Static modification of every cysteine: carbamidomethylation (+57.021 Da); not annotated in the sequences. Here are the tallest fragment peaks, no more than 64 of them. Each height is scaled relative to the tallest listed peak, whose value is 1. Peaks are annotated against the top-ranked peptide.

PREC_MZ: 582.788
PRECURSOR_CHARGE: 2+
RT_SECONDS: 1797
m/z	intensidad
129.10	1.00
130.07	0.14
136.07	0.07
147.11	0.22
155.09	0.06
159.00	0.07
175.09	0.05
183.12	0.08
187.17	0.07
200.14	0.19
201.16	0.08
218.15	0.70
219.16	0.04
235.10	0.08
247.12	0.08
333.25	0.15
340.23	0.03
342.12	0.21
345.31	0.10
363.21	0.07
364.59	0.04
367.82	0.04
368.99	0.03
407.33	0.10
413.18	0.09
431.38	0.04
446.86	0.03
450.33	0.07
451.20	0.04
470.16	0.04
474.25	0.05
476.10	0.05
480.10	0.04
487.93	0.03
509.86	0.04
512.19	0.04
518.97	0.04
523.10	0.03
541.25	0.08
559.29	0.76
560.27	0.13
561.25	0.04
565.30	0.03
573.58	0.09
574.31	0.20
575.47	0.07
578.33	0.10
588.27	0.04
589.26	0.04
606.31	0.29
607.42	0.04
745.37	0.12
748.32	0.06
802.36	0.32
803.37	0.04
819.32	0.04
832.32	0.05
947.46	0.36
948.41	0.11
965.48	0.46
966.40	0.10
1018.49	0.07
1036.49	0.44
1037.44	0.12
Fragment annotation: 129.10: y1-H2O+ | 136.07: imm. Y | 147.11: y1+ | 183.12: b2-NH3+ | 200.14: b2+ | 218.15: y2+ | 333.25: y3+ | 345.31: b3-H2O+ | 363.21: b3+ | 541.25: y5-H2O+ | 559.29: y5+ | 560.27: y5+ iso1 | 573.58: precursor-H2O++ | 578.33: a5+ | 588.27: b5-H2O+ | 589.26: b5-NH3+ | 606.31: b5+ | 607.42: b5+ iso1 | 745.37: y6+ | 802.36: y7+ | 803.37: y7+ iso1 | 832.32: b7+ | 947.46: b8+ | 965.48: y8+ | 966.40: y8+ iso1 | 1036.49: y9+ | 1037.44: y9+ iso1
Sequence: KAYGWPEDAK [99%]
Formula: C54H77N13O16 | Cleavages seen: 8 of 9 | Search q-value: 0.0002

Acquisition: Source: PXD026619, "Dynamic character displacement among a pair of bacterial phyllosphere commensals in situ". Species listed for the study: Rhizobium sp. Leaf68 and Sphingomonas sp. Leaf257. Proteins were proteolysed with trypsin. Instrument: Orbitrap Fusion (fragmentation by HCD). Fragment masses are of low resolution, good to about 0.5 m/z.